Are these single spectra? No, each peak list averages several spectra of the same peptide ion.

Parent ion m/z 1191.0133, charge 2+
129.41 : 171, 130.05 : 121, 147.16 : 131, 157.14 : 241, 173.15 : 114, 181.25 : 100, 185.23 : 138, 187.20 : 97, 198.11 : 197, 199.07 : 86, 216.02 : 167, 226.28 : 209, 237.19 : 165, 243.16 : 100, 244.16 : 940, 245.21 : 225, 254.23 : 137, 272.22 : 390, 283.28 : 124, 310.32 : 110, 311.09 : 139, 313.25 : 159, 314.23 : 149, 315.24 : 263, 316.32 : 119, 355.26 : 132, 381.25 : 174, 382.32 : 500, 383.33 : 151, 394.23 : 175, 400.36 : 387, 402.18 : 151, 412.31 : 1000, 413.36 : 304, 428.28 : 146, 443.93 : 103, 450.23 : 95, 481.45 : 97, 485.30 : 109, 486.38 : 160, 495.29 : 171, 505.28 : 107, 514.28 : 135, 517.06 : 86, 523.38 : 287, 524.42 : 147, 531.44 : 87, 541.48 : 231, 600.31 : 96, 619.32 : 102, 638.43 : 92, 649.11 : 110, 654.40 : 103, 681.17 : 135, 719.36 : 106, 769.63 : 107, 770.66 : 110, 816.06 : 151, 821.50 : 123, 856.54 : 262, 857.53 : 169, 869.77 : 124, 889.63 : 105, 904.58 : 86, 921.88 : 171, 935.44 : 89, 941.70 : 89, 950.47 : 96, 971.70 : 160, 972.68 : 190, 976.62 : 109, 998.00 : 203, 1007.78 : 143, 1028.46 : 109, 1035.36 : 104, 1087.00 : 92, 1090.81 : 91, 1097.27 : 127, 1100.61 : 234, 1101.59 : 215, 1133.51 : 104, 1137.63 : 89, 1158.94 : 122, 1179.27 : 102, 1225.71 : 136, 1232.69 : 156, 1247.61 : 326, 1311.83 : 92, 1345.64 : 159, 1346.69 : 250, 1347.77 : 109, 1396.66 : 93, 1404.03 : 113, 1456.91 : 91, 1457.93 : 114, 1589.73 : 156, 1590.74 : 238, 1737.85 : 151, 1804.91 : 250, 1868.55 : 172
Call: ALQSIMM(ox)DEN(deam)MEDSDIEPAPK - 85% / ALQSIM(ox)MDEN(deam)MEDSDIEPAPK - 10%
Same sequence; the site is what is uncertain.
Mods: oxidation on M7 and deamidation on N10
Calculated mass: 2380.0120 Da
Ions assigned under the best match: 147.16 (y1) | 157.14 (a2) | 185.23 (b2) | 226.28 (y2-H2O) | 244.16 (y2) | 313.25 (b3) | 315.24 (y3) | 382.32 (b4-H2O) | 400.36 (b4) | 412.31 (y4) | 413.36 (y4+i) | 485.30 (a5) | 495.29 (b5-H2O) | 523.38 (y5-H2O) | 541.48 (y5) | 654.40 (y6) | 769.63 (y7) | 856.54 (y8) | 857.53 (y8+i) | 971.70 (y9) | 1100.61 (y10) | 1133.51 (b10-NH3) | 1346.69 (y12) | 1347.77 (y12+i) | 1590.74 (y14) | 1737.85 (y15)

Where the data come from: Taxonomy: Zea mays. Fragmentation technique: HCD. Low-resolution MS/MS; allow 0.5 m/z on fragment masses.